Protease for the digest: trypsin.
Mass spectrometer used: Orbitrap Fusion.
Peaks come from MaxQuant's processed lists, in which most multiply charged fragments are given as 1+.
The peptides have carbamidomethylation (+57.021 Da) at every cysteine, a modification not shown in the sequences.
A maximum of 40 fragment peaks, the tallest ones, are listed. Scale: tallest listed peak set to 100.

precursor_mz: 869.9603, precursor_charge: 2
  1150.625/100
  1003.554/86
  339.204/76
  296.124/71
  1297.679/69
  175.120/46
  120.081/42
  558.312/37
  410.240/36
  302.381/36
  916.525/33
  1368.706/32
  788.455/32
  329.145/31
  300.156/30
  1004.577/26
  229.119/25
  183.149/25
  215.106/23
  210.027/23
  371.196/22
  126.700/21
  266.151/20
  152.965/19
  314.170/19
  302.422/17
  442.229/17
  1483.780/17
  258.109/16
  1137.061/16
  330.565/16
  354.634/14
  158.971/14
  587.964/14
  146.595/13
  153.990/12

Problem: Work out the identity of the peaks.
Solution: y1 +R (175.120); y7 (788.455); y8 +Q (916.525); y9 +S (1003.554); y10 +F (1150.625); y11 +F (1297.679); y12 +A (1368.706); y13 +D (1483.780); b4 (371.196); b5 +A (442.229); int(ID) (229.119); int(AID) (300.156); imm(F) (120.081)

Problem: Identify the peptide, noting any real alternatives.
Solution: AAIDAFFSQTNLTALR
Probability correct: 0.99

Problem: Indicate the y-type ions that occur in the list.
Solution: y1, y7, y8, y9, y10, y11, y12 and y13.

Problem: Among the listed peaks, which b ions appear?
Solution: b4 and b5.

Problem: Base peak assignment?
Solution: At m/z 1150.625: y10, corresponding to the last 10 residues (FSQTNLTALR), charge 1+.